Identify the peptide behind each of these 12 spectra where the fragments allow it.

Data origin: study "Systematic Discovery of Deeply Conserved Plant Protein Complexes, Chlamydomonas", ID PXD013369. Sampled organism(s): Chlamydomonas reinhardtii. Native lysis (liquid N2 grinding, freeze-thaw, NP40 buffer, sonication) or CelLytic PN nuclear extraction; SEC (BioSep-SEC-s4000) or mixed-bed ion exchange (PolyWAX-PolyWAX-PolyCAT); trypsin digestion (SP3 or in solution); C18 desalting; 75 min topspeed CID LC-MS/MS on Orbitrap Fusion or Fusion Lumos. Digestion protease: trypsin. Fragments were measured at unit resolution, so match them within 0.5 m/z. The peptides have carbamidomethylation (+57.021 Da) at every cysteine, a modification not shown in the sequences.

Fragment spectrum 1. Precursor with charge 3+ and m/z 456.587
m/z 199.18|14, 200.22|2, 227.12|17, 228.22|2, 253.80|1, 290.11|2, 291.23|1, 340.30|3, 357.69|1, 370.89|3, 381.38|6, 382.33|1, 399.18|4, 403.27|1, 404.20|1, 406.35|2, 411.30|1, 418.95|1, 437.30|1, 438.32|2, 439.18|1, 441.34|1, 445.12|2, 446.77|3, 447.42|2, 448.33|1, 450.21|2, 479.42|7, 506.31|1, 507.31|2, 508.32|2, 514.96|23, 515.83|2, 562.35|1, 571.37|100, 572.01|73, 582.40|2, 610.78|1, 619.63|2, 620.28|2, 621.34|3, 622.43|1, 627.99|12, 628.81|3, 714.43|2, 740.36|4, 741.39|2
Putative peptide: ILLACIETHAAR (0.90)
Calculated monoisotopic mass: 1366.7391 Da; Matched intensity: 57%; From protein: tRNA (guanine(26)-N(2))-dimethyltransferase (CHLRE_10g422000v5, A0A2K3D992); Residues: 237-248; Measured neutral mass: 1366.739 Da
Assignments: 199.18 -> a2, 227.12 -> b2, 340.30 -> b3, 381.38 -> y10(3+), 399.18 -> y7(2+), 479.42 -> y8(2+), 514.96 -> y9(2+), 571.37 -> b5 or y10(2+), 627.99 -> y11(2+)

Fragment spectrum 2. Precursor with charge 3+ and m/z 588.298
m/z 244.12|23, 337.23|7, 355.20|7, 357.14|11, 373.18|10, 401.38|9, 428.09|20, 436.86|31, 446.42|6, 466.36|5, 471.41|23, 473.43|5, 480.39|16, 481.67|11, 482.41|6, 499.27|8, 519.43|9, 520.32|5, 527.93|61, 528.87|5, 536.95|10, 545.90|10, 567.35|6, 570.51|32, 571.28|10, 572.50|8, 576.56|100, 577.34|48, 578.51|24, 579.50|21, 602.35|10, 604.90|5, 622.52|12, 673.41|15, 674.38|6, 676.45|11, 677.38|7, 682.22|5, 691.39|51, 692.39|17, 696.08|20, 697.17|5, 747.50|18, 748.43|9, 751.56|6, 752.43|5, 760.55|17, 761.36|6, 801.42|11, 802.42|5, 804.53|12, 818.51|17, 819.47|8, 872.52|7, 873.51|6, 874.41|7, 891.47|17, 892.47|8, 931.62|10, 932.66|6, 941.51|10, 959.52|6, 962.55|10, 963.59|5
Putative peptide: QIQTMAQASLNGFEPK (0.99)
Calculated monoisotopic mass: 1761.8720 Da; Matched intensity: 57%; Measured neutral mass: 1761.872 Da
Assignments: 244.12 -> y2, 355.20 -> y3-H2O, 373.18 -> y3, 436.86 -> b8(2+), 446.42 -> y8(2+), 471.41 -> b9-H2O(2+) or b4, 480.39 -> b9(2+), 481.67 -> y9(2+), 527.93 -> b10-H2O(2+), 536.95 -> b10(2+) or y10-H2O(2+), 545.90 -> y10(2+), 577.34 -> y5, 578.51 -> y5 isotope, 602.35 -> b5, 622.52 -> b12(2+), 673.41 -> b6, 691.39 -> y6, 692.39 -> y6 isotope, 696.08 -> b13(2+), 751.56 -> b14-H2O(2+), 760.55 -> b14(2+), 801.42 -> b7, 802.42 -> b7 isotope, 804.53 -> y7, 872.52 -> b8, 891.47 -> y8, 892.47 -> y8 isotope, 941.51 -> b9-H2O, 959.52 -> b9, 962.55 -> y9, 963.59 -> y9 isotope

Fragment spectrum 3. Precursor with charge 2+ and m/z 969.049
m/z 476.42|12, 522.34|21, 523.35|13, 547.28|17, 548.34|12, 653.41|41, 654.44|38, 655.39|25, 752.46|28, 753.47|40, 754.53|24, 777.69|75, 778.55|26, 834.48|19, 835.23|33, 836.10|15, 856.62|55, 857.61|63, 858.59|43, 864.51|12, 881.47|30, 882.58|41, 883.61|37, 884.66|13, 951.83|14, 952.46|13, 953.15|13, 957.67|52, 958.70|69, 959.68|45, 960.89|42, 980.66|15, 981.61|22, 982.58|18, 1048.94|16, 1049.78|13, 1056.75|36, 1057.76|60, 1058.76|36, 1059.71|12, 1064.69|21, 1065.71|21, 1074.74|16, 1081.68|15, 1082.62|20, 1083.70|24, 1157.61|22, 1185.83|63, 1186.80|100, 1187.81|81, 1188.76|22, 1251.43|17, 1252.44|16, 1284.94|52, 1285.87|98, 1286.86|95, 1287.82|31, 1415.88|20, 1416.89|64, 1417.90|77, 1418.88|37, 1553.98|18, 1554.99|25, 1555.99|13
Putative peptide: ATVLHMVEVTPVLASTLR (0.99)
Calculated monoisotopic mass: 1936.0816 Da; Matched intensity: 22%; From protein: Uncharacterized protein (CHLRE_17g712300v5, A0A2K3CPR2); Residues: 606-623; Measured neutral mass: 1936.083 Da
Assignments: 476.42 -> y4, 522.34 -> b5, 547.28 -> y5, 653.41 -> b6, 752.46 -> b7, 856.62 -> y8, 864.51 -> b8-NH3, 881.47 -> b8, 957.67 -> y9, 980.66 -> b9, 1056.75 -> y10, 1081.68 -> b10, 1185.83 -> y11, 1284.94 -> y12, 1415.88 -> y13

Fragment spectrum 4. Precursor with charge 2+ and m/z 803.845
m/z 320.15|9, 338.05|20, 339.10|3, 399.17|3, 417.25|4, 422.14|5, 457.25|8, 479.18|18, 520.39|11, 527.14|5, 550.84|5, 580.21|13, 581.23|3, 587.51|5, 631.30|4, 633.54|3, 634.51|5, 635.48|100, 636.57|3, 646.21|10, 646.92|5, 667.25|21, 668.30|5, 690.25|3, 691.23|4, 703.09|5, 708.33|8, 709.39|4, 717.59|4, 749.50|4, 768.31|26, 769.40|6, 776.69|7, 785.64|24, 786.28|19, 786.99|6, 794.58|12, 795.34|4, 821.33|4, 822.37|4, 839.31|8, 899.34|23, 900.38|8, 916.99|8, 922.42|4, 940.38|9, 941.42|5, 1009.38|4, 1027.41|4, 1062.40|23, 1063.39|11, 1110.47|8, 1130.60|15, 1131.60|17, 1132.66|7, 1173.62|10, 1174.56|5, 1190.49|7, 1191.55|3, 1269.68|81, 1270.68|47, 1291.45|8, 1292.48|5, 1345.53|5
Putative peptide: DSITQYMTSTGCSR (0.99)
Calculated monoisotopic mass: 1605.6763 Da; Matched intensity: 39%; From protein: WSC domain-containing protein (CHLRE_04g222402v5, A0A2K3DUC6); Residues: 370-383; Measured neutral mass: 1605.675 Da
Assignments: 399.17 -> b4-H2O, 417.25 -> b4, 422.14 -> y3, 479.18 -> y4, 527.14 -> b5-H2O, 580.21 -> y5, 581.23 -> y5 isotope, 646.21 -> y11(2+), 667.25 -> y6, 668.30 -> y6 isotope, 690.25 -> b6-H2O, 691.23 -> b6-NH3, 708.33 -> b6, 709.39 -> b6 isotope, 768.31 -> y7, 769.40 -> y7 isotope, 794.58 -> prec-H2O(2+), 821.33 -> b7-H2O, 839.31 -> b7, 899.34 -> y8, 900.38 -> y8 isotope, 922.42 -> b8-H2O, 940.38 -> b8, 941.42 -> b8 isotope, 1009.38 -> b9-H2O, 1027.41 -> b9, 1062.40 -> y9, 1063.39 -> y9 isotope, 1110.47 -> b10-H2O, 1190.49 -> y10, 1191.55 -> y10 isotope, 1291.45 -> y11, 1292.48 -> y11 isotope, 1345.53 -> b12

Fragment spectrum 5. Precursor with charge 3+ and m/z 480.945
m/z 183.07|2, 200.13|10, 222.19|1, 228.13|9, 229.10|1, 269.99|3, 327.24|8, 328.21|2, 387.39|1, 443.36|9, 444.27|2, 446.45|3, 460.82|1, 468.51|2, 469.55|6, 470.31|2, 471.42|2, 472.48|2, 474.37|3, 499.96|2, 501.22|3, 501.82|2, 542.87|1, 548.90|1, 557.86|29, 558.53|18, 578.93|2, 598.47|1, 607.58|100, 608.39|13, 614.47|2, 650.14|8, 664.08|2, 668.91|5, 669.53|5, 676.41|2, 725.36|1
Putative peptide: NLVIDTTKLPNGR (0.90)
Calculated monoisotopic mass: 1439.8096 Da; Matched intensity: 64%; From protein: Uncharacterized protein (CHLRE_12g554350v5, A0A2K3D5W8); Residues: 279-291; Measured neutral mass: 1439.813 Da
Assignments: 200.13 -> a2, 228.13 -> b2, 327.24 -> b3, 443.36 -> y4 or b8(2+), 499.96 -> b9(2+), 501.22 -> y9(2+), 557.86 -> y10(2+), 607.58 -> y11(2+)

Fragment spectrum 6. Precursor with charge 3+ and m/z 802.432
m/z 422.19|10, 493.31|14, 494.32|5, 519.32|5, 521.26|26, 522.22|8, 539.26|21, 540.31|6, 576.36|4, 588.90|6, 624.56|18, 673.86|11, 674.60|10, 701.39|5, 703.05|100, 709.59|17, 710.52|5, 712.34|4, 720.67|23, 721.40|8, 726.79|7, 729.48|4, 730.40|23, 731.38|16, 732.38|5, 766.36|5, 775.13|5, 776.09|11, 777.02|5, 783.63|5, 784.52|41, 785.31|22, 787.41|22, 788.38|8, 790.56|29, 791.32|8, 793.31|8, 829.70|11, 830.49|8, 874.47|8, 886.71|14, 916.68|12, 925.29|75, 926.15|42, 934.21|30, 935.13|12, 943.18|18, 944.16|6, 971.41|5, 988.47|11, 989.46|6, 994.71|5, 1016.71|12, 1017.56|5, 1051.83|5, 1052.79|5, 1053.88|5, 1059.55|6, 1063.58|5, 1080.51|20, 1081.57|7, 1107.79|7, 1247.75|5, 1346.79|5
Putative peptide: EVGPGVPLSGAVLAVANSGPGGTGSVR (0.90)
Calculated monoisotopic mass: 2404.2710 Da; Matched intensity: 39%; From protein: Mitochondrial ribosomal protein S17 (CHLRE_07g337800v5, A0A2K3DKB4); Residues: 170-196; Measured neutral mass: 2404.274 Da
Assignments: 422.19 -> b5-H2O, 519.32 -> y5, 521.26 -> b6-H2O, 522.22 -> b6-H2O isotope, 539.26 -> b6, 540.31 -> b6 isotope, 576.36 -> y6, 588.90 -> b13(2+), 624.56 -> b14(2+), 673.86 -> b15(2+), 709.59 -> b16(2+), 730.40 -> y8, 787.41 -> y9, 788.38 -> y9 isotope, 874.47 -> y10, 925.29 -> y21-H2O(2+), 934.21 -> y21(2+), 971.41 -> y11-NH3, 988.47 -> y11, 989.46 -> y11 isotope, 994.71 -> b23(2+), 1059.55 -> y12, 1063.58 -> b12, 1247.75 -> b14, 1346.79 -> b15

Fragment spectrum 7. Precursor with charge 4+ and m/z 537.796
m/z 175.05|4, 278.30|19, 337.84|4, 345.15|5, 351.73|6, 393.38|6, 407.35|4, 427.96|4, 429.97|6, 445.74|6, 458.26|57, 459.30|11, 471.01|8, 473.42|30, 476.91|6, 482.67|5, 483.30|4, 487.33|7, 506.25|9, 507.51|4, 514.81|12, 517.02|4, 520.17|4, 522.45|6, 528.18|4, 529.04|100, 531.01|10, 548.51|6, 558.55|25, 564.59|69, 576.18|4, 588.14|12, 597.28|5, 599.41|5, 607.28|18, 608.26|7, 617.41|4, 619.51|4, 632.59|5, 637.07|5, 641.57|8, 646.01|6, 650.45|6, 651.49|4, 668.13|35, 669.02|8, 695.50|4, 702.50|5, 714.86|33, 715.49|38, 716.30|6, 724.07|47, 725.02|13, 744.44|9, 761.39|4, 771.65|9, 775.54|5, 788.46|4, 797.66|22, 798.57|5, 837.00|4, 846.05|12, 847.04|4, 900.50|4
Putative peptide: GKTLGVIGYGDIGQACARLAK (0.30)
Measured neutral mass: 2147.155 Da
Assignments: 487.33 -> y4, 558.55 -> y5, 564.59 -> y16(3+), 588.14 -> b12(2+), 607.28 -> b13-H2O(2+), 668.13 -> b20(3+)

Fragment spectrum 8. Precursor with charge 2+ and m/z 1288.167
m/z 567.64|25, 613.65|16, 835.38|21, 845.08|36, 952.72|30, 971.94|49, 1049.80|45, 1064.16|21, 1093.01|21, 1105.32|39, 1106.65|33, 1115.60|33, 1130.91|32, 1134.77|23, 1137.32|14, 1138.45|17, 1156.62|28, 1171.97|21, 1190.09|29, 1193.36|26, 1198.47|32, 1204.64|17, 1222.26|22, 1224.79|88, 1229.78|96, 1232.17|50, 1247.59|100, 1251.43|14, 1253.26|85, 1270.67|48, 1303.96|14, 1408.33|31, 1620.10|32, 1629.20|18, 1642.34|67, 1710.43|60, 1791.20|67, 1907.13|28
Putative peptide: unassigned
Measured neutral mass: 2574.319 Da

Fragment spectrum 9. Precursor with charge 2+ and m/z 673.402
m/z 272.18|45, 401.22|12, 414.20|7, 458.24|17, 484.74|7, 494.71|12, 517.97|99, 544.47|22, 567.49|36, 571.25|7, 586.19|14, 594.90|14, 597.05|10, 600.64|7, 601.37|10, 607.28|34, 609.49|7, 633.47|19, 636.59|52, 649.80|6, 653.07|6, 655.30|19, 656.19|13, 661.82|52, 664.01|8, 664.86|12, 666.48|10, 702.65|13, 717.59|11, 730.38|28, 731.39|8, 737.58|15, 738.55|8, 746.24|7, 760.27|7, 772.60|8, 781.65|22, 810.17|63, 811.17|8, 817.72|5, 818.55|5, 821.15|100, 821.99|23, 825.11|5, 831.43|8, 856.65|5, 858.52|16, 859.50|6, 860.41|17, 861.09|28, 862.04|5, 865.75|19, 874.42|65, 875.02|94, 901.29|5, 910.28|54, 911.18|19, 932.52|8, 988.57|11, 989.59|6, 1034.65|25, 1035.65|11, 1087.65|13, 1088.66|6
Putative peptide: unassigned
Measured neutral mass: 1344.789 Da

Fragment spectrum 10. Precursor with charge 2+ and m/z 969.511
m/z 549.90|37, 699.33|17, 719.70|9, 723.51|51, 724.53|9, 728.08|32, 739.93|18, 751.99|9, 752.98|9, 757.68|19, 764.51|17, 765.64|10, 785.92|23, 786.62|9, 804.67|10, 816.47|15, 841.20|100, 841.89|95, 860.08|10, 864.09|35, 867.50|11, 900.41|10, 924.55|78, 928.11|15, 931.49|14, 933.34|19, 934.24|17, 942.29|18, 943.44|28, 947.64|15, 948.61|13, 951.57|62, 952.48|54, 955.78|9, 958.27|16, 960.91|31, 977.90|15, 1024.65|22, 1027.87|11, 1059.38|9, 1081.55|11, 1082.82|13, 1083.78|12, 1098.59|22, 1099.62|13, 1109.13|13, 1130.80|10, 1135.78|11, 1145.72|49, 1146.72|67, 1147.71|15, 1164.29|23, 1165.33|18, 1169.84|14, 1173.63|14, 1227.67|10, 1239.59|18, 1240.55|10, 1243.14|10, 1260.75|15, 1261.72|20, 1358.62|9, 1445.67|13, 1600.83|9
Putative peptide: LLQELQDRNETLFYR (0.50)
Measured neutral mass: 1937.007 Da
Assignments: 549.90 -> y8(2+), 699.33 -> y5, 728.08 -> y11(2+), 942.29 -> y7, 1081.55 -> y8-NH3, 1098.59 -> y8, 1099.62 -> y8 isotope, 1239.59 -> b10, 1240.55 -> b10 isotope, 1600.83 -> b13

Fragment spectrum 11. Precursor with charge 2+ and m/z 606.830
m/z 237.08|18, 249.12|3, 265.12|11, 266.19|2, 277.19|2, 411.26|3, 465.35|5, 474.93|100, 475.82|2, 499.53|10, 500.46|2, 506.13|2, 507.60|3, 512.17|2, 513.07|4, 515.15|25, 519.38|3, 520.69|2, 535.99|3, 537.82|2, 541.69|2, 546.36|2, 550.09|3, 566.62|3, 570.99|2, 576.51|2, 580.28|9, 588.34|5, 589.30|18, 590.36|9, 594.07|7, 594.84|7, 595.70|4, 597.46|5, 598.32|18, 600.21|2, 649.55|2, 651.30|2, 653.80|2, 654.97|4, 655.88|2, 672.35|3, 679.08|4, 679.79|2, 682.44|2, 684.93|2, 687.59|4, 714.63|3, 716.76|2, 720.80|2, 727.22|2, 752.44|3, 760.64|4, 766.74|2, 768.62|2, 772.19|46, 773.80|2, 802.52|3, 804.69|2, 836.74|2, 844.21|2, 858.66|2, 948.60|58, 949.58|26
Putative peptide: no confident match
Measured neutral mass: 1211.645 Da

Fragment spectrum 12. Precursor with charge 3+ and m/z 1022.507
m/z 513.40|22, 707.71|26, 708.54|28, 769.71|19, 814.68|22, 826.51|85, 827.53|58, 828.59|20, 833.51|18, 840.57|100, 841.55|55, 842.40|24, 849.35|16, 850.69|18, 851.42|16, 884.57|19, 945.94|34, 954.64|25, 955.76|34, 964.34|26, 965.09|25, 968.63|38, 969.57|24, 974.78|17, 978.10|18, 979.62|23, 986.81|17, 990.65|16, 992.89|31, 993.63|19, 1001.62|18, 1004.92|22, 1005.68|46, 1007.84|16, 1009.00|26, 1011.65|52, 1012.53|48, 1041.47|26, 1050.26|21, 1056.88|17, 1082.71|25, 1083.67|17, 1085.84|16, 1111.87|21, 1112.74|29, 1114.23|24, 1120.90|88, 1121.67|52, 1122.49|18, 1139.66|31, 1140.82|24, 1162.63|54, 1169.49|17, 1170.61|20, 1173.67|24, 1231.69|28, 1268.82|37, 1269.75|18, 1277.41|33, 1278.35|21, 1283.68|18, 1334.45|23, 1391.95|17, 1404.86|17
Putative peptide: GGVAGGPGANIRPPSEYTSSAGAGGAPSEPQLR (0.90)
Calculated monoisotopic mass: 3064.4962 Da; Matched intensity: 35%; From protein: Suppressor of forked domain-containing protein (CHLRE_12g506050v5, A0A2K3D2X4); Residues: 596-628; Measured neutral mass: 3064.499 Da
Assignments: 513.40 -> y4, 826.51 -> y7, 827.53 -> y7 isotope, 833.51 -> b11-H2O, 851.42 -> b11, 954.64 -> y9, 964.34 -> b21(2+), 990.65 -> b12-NH3, 992.89 -> b22(2+), 993.63 -> y10-H2O, 1011.65 -> y10, 1056.88 -> b24(2+), 1082.71 -> y11, 1083.67 -> y11 isotope, 1120.90 -> b26(2+), 1139.66 -> y12, 1140.82 -> y12 isotope, 1169.49 -> b27(2+), 1277.41 -> b29(2+), 1334.45 -> y27(2+)